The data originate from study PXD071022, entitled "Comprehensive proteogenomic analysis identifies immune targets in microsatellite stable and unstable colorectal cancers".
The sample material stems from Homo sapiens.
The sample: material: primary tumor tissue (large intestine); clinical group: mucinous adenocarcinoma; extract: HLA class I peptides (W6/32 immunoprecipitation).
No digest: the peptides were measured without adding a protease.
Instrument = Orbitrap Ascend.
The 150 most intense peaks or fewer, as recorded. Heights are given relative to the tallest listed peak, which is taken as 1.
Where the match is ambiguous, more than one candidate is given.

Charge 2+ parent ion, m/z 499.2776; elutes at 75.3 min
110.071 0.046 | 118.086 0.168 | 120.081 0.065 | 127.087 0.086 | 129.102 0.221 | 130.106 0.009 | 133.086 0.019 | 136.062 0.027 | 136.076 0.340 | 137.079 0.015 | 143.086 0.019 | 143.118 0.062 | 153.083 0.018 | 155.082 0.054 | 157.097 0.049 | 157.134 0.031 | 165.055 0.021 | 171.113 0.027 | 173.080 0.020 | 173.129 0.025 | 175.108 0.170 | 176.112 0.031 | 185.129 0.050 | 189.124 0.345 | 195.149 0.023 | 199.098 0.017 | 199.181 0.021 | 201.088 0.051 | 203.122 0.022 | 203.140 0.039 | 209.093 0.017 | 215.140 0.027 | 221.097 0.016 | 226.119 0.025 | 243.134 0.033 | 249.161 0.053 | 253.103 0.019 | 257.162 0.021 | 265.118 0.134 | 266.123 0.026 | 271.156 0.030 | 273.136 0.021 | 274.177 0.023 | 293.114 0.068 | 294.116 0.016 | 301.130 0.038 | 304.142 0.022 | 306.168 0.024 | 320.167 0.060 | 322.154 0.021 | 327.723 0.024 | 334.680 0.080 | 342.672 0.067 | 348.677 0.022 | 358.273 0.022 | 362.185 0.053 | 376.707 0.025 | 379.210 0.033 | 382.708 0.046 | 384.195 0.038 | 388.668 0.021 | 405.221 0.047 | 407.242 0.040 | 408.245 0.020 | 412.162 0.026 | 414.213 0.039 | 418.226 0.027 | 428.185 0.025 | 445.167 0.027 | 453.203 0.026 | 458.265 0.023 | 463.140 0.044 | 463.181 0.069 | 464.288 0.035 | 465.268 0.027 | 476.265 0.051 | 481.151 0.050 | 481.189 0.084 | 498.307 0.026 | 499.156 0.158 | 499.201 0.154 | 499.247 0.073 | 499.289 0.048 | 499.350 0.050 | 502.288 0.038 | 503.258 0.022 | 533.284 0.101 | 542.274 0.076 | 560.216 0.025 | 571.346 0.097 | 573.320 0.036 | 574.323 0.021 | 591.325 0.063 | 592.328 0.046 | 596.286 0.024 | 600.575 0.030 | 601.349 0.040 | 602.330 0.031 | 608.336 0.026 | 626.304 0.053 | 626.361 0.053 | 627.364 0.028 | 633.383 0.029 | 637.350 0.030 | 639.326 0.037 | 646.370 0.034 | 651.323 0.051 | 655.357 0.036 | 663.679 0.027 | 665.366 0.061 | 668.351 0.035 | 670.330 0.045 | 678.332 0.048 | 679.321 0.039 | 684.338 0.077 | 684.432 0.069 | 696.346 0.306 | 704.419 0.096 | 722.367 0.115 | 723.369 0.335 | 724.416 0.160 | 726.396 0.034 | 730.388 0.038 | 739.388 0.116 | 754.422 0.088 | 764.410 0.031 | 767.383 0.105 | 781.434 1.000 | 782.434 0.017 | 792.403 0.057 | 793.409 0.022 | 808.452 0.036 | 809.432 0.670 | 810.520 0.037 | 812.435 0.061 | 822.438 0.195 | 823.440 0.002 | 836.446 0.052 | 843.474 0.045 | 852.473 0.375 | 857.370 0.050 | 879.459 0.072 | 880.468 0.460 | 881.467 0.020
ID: GPLQHYIAV - 99%
Mods: none; Formula: C47H72N12O12; Monoisotopic mass: 996.5393 Da; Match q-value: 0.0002; Protein: Nicastrin (NCSTN, Q92542); Species: Homo sapiens; Residues the ladder does not order: G1-P2
Fragment assignments: H immonium = 110.071 | y1 = 118.086 | a2 = 127.087 | Y immonium = 136.076 | Y immonium isotope = 137.079 | b2 = 155.082 | y2-H2O = 171.113 | y2 = 189.124 | b6²⁺ = 348.677 | int LQH = 379.210 | b7²⁺ = 405.221 | int HYI = 414.213 | y4 = 465.268 | int PLQH = 476.265 | b5 = 533.284 | int LQHY = 542.274 | y5 = 602.330 | int PLQHY = 639.326 | a6 = 668.351 | b6-H2O = 678.332 | b6-NH3 = 679.321 | b6 = 696.346 | y6 = 730.388 | a7 = 781.434 | a7 isotope = 782.434 | b7-NH3 = 792.403 | b7-NH3 isotope = 793.409 | b7 = 809.432 | y7 = 843.474 | a8 = 852.473 | b8 = 880.468 | b8 isotope = 881.467
Likely interfering peptide: SPHGLVMVGV (2+), giving y2 = 175.108 | y3 = 274.177 | b3 = 322.154 | b6 = 591.325 | b7 = 722.367